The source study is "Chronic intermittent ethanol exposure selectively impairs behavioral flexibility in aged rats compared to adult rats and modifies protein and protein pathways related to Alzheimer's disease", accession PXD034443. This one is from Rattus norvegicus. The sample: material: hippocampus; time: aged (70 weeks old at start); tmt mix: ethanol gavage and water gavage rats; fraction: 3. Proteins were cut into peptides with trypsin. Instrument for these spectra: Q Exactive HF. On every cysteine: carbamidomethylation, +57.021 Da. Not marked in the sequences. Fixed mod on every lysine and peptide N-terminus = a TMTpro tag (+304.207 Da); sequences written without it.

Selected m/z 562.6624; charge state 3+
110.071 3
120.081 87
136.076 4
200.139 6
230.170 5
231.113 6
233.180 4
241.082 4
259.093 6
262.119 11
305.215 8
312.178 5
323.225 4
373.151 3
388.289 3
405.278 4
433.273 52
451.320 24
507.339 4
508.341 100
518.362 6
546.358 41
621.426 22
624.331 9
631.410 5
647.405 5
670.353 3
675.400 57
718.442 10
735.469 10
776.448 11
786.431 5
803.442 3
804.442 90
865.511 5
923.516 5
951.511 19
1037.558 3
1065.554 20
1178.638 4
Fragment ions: 451.320: y1 +K; 508.341: y2 +G; 621.426: y3 +L; 735.469: y4 +N; 433.273: b1 +Q; 546.358: b2 +I; 675.400: b3 +E; 804.442: b4 +E; 951.511: b5 +F; 1065.554: b6 +N; 1178.638: b7 +L; 718.442: y4-NH3; 865.511: y5-NH3; 786.431: b4-H2O; 405.278: a1; 518.362: a2; 647.405: a3; 776.448: a4; 923.516: a5; 1037.558: a6; 241.082: int(EE-H2O); 259.093: int(EE); 262.119: int(FN); 120.081: immonium F; 305.215: whole tag
Top candidate: QIEEFNLGK
How sure: 99%
PTMs: only the fixed ones | Calculated monoisotopic mass: 1684.9645 Da | Mass error: +0.5 ppm | Bonds covered: 8 of 8 | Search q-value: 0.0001 | Species: Rattus norvegicus | Order not fixed by the main ion series: none